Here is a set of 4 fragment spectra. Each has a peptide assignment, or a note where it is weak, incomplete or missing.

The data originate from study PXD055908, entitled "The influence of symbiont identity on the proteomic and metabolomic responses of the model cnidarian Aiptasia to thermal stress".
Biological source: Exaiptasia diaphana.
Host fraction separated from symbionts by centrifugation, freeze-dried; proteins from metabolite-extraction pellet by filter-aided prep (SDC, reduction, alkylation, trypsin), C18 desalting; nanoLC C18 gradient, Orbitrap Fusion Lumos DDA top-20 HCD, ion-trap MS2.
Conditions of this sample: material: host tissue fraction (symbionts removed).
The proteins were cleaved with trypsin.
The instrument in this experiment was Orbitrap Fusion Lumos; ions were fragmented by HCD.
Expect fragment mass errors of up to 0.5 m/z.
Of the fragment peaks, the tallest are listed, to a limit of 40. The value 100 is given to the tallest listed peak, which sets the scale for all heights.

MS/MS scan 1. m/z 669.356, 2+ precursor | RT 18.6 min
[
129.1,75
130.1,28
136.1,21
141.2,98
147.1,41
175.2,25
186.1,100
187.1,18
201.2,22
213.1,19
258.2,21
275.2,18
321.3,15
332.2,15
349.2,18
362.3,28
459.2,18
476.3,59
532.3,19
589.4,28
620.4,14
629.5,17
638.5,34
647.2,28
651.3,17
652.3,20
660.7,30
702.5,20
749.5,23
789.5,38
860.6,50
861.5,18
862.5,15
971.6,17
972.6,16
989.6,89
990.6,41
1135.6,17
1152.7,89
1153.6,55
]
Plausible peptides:
1. (cam)-KYEASLINSQK	90%
Monoisotopic mass: 1336.6987 Da; Protein's organism: Exaiptasia diaphana
Ions assigned:
147.1  y1
275.2  y2
362.3  y3
476.3  y4
589.4  y5
702.5  y6
789.5  y7
860.6  y8
989.6  y9
1152.7  y10
186.1  b1
349.2  b2
749.5  b6
862.5  b7
129.1  y1-18
258.2  y2-17
459.2  y4-17
971.6  y9-18
1135.6  y10-17
332.2  b2-17
532.3  b4-17
321.3  a2
660.7  precursor-18^2
136.1  Imm-Y
861.5  y8 M+1
990.6  y9 M+1
1153.6  y10 M+1

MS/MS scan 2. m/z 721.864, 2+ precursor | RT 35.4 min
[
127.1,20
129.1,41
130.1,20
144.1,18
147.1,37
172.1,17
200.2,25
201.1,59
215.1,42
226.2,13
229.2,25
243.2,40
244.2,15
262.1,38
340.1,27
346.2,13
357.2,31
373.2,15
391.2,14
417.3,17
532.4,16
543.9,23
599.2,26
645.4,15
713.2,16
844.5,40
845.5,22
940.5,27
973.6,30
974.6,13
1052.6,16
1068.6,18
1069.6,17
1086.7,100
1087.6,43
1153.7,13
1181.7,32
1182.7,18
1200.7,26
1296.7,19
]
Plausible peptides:
1. (cam)-NANLEAQLDAAQK	60%
Ions assigned:
147.1  y1
346.2  y3
417.3  y4
532.4  y5
645.4  y6
844.5  y8
973.6  y9
1086.7  y10
543.9  y10^2
1200.7  y11
172.1  b1
243.2  b2
357.2  b3
599.2  b5
1296.7  b12
129.1  y1-18
1068.6  y10-18
226.2  b2-17
340.1  b3-17
144.1  a1
215.1  a2
713.2  precursor-18^2
845.5  y8 M+1
974.6  y9 M+1
1087.6  y10 M+1

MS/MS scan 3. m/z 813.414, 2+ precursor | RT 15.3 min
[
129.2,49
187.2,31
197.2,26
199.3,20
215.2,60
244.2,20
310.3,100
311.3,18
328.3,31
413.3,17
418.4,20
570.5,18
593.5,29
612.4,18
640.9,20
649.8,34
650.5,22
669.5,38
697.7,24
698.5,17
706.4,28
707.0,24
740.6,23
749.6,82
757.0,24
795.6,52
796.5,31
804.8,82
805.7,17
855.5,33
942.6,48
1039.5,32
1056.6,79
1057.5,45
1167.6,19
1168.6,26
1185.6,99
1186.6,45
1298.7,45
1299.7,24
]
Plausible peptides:
1. LTIIENSGEGH(cam)RDK	85%
Monoisotopic mass: 1624.8169 Da; Protein's organism: Exaiptasia diaphana
Ions assigned:
418.4  y3
612.4  y4
669.5  y5
855.5  y7
942.6  y8
1056.6  y9
1185.6  y10
593.5  y10^2
1298.7  y11
649.8  y11^2
706.4  y12^2
757.0  y13^2
215.2  b2
328.3  b3
570.5  b5
740.6  b13^2
129.2  y1-18
244.2  y2-18
1039.5  y9-17
1167.6  y10-18
1168.6  y10-17
640.9  y11-18^2
697.7  y12-18^2
197.2  b2-18
310.3  b3-18
187.2  a2
413.3  a4
804.8  precursor-18^2
1057.5  y9 M+1
1186.6  y10 M+1
1299.7  y11 M+1

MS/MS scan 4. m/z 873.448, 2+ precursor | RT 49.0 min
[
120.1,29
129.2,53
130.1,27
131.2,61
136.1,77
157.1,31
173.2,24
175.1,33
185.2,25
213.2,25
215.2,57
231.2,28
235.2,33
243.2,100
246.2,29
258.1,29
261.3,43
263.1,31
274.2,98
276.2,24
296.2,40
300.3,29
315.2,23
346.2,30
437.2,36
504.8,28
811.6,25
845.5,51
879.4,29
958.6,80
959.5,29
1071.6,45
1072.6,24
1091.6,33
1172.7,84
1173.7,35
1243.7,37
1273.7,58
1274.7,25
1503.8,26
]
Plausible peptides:
1. IETETTIIRDAGGQLE	99%
Monoisotopic mass: 1744.8843 Da; Protein's organism: Exaiptasia diaphana
Ions assigned:
261.3  y2
845.5  y8
958.6  y9
1071.6  y10
1172.7  y11
1273.7  y12
1503.8  y14
243.2  b2
1243.7  b11
215.2  a2
959.5  y9 M+1
1072.6  y10 M+1
1173.7  y11 M+1
1274.7  y12 M+1